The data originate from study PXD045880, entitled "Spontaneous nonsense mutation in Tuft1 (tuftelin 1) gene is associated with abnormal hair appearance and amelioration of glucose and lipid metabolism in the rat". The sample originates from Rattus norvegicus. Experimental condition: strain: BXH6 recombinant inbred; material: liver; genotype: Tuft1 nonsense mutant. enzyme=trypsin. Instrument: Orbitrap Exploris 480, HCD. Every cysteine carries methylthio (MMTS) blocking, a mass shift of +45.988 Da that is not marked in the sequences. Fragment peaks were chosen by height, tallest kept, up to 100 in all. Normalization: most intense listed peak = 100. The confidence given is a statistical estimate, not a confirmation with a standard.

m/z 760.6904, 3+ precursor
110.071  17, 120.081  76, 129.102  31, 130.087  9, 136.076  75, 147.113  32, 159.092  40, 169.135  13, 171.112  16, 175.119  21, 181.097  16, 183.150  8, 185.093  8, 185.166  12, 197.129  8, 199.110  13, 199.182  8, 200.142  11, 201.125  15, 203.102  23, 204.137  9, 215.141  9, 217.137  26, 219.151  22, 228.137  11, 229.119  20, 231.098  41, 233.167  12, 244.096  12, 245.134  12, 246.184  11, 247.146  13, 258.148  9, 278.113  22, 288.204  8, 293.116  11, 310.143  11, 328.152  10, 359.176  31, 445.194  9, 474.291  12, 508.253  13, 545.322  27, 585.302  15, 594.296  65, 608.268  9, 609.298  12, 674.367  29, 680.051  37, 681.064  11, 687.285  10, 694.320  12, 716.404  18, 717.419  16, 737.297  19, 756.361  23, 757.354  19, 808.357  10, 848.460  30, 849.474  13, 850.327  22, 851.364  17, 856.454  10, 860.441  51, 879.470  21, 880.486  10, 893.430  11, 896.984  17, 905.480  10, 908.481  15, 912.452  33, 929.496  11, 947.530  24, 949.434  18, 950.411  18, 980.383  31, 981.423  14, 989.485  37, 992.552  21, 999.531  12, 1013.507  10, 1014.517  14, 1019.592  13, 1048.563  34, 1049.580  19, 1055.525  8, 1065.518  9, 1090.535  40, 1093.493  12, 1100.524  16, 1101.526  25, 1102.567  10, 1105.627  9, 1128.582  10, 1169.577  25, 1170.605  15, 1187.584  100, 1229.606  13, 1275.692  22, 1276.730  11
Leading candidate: TEVDYEAGDIPTEWEAWIR, very high
Formula: C103H146N24O35
Theoretical neutral mass: 2279.0382 Da
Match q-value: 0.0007
Protein: RGD1560158 (Predicted), isoform CRA_b (Ndufaf2, A6I5J8)
Location: 58-76
Taxon: Rattus norvegicus
Interpreted peaks: 136.076 is imm(Y), 159.092 is imm(W), 175.119 is y1, 203.102 is a2, 231.098 is b2, 288.204 is y2, 328.152 is internal-PTE, 445.194 is b4, 474.291 is y3, 545.322 is y4, 594.296 is y9++, 674.367 is y5, 737.297 is b6, 860.441 is y6, 980.383 is b9, 989.485 is y7, 1090.535 is y8, 1169.577 is y9-H2O, 1187.584 is y9